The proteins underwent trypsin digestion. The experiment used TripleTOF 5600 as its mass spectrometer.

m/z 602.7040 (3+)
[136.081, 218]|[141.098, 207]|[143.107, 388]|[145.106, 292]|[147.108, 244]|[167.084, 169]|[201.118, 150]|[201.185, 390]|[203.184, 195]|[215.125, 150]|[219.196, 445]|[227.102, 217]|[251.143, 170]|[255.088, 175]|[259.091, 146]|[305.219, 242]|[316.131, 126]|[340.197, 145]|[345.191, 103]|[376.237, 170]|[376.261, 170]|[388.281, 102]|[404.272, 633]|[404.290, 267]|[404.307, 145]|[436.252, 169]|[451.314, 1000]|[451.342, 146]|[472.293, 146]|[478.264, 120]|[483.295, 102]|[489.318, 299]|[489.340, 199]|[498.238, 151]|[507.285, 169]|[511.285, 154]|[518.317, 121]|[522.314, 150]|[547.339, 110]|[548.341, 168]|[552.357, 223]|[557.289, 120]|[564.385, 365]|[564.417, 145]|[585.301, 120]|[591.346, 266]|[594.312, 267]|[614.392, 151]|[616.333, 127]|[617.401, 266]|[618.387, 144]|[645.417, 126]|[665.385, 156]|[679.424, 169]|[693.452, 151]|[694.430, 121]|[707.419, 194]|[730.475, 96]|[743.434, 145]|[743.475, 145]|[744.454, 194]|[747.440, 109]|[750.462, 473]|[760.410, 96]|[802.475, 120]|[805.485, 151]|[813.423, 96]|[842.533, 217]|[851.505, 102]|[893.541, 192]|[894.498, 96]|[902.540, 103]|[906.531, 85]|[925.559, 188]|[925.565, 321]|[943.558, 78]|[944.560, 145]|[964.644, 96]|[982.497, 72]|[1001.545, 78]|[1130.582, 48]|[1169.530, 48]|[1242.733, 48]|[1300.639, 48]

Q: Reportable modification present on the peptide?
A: Yes, list an iTRAQ 8-plex tag on the N-terminus and an iTRAQ 8-plex tag on K11.

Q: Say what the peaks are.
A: 451.314 y_1 | 693.452 y_3 | 750.462 y_4 | 743.475 b_4 | 842.533 b_5 | 943.558 b_6 | 1242.733 b_9 | 925.565 b_6-H2O

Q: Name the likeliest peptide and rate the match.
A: [iTRAQ8plex]-VPIEVTIGELK[iTRAQ8plex]
Probability: 99%